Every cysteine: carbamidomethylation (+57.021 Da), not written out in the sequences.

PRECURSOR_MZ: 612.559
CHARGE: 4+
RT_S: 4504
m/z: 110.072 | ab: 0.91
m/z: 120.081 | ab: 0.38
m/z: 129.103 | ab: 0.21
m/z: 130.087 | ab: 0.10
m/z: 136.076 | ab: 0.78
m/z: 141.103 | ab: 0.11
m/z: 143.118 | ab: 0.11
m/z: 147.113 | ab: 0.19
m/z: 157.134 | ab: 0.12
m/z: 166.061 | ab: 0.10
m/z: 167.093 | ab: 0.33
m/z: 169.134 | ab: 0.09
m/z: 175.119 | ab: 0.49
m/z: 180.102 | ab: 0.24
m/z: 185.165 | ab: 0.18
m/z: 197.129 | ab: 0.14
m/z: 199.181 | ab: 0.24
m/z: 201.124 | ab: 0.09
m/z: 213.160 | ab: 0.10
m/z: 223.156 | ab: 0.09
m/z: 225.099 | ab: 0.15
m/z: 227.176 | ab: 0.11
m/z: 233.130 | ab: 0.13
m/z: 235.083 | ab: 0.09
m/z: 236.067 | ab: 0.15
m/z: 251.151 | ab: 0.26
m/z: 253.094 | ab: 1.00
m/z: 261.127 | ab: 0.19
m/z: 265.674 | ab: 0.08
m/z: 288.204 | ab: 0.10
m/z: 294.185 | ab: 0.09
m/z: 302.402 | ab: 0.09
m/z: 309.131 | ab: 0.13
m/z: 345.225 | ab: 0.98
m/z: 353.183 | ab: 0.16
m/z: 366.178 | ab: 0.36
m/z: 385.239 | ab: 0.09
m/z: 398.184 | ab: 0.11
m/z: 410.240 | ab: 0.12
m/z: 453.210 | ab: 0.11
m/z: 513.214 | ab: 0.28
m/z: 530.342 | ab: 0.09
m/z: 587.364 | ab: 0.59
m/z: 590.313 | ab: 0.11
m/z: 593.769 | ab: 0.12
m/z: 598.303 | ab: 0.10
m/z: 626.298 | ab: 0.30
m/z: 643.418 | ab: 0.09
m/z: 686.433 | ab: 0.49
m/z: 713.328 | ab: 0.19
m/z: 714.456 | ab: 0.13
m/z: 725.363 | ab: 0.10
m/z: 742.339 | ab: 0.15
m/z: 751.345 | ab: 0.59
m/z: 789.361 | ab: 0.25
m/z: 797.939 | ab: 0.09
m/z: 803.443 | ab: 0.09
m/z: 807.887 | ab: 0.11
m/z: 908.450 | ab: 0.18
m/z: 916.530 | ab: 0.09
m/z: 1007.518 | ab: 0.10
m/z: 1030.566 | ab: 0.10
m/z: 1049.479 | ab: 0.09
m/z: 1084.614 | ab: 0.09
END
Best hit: DHLM(ox)LYPYHLSDIM(ox)VK(gg)GLR, 0.99
Mods: oxidation on M4, oxidation on M14 and a diglycine remnant of ubiquitin on K16; Theoretical neutral mass: 2446.2137 Da; Bond coverage: 14 of 18; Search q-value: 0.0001; Order not fixed by the main ion series: D1-H2, P7-Y8, L10-D12
Fragment matches: 175.119 is y1, 288.204 is y2, 345.225 is y3, 587.364 is y4, 294.185 is y4²⁺, 686.433 is y5, 253.094 is b2, 366.178 is b3, 513.214 is b4, 626.298 is b5, 789.361 is b6, 1049.479 is b8, 593.769 is b9²⁺, 751.345 is b12²⁺, 807.887 is b13²⁺, 1084.614 is y9-CH4SO, 235.083 is b2-H2O, 725.363 is b6-CH4SO, 742.339 is b12-H2O²⁺, 225.099 is a2, 598.303 is a5, 201.124 is internal LS, 223.156 is internal HL-CO, 233.130 is internal LM(ox)-CO, 251.151 is internal HL, 261.127 is internal LM(ox), 398.184 is internal HLM(ox), 453.210 is internal HLSD, 713.328 is internal PYHLSD, 110.072 is imm(H), 136.076 is imm(Y)

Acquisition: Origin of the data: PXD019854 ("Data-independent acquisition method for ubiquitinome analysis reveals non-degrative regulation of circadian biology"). Sampled organism(s): Homo sapiens. Recorded for this sample: strain: U2OS; material: cells; treatment: MG132 (proteasome inhibitor); dose: 10 µM; time: 4 h; medium: DMEM with 10% fetal bovine serum; extract: diGly (K-ε-GG) antibody enrichment; fraction: pool P1. Protease: trypsin. The mass spectrometer used was Q Exactive, with HCD as the fragmentation method.